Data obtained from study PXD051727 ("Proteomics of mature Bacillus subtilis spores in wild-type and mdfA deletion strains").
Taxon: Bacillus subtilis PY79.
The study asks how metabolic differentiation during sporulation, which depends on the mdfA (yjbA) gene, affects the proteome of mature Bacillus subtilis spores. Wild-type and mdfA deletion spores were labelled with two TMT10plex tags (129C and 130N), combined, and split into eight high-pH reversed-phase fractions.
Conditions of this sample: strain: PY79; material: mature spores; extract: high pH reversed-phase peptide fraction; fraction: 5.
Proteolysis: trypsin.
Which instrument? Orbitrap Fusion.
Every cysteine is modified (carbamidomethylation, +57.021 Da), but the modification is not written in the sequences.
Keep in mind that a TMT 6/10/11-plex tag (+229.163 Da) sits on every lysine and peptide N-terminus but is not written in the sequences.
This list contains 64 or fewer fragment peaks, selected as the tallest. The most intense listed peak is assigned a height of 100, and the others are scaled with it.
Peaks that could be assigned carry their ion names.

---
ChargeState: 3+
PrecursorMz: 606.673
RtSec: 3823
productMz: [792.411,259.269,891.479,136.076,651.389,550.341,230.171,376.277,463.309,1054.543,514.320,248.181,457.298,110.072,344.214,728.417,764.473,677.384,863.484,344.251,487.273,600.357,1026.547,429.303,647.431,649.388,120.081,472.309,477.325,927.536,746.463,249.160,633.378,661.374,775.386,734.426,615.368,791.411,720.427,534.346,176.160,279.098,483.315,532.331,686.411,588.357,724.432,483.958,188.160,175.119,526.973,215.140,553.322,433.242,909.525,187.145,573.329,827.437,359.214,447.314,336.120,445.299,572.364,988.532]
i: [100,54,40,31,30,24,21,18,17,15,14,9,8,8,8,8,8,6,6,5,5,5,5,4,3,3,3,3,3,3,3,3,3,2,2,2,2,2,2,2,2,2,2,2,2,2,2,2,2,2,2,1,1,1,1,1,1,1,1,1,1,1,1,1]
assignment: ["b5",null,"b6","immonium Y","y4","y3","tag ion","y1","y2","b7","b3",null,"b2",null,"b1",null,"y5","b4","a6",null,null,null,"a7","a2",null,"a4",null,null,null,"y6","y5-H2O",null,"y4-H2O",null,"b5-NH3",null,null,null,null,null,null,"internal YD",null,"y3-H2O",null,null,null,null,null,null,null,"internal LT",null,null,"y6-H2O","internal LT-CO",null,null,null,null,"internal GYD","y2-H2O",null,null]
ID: NIGYDVYLTSSK
Confidence in the match: almost certain, 99%
Could also be: -
Formula: C77[13C]8H134N16[15N]2O25
Calculated mass: 1816.9977 Da
Matched intensity: 72%
Backbone bonds with an ion: 11 of 11
Protein match: Small ribosomal subunit biogenesis GTPase RsgA (rsgA, O34530)
Species: Bacillus subtilis
Residues the ladder does not order: none